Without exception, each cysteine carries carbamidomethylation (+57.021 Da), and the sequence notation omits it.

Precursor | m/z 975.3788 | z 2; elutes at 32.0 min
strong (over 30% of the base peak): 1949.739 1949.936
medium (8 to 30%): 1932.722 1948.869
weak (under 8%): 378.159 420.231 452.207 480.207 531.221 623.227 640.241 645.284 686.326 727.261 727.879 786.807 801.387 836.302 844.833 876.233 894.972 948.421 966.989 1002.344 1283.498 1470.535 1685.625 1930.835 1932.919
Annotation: 420.231 [y3]; 480.207 [b4]; 640.241 [b5]; 686.326 [y5]; 727.261 [y11-NH3^2+]; 948.421 [y7]; 1470.535 [y11]; 1685.625 [y13]; 1949.739 [p]
Peptide candidates:
1) TYNTCCSDFDEHCLK, probable
PTMs: only the fixed ones | Formula: C79H116N22O30S3 | Precursor mass error: +2.1 ppm | Share of listed intensity explained: 55% | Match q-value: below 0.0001 | Neutral mass: 1948.743 Da | Order not fixed by the main ion series: T1-Y2, N3-T4, C6-D8, F9-D10, E11-H12, C13-K15

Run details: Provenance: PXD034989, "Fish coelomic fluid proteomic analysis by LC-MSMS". Proteolysis: trypsin. Run on timsTOF Pro.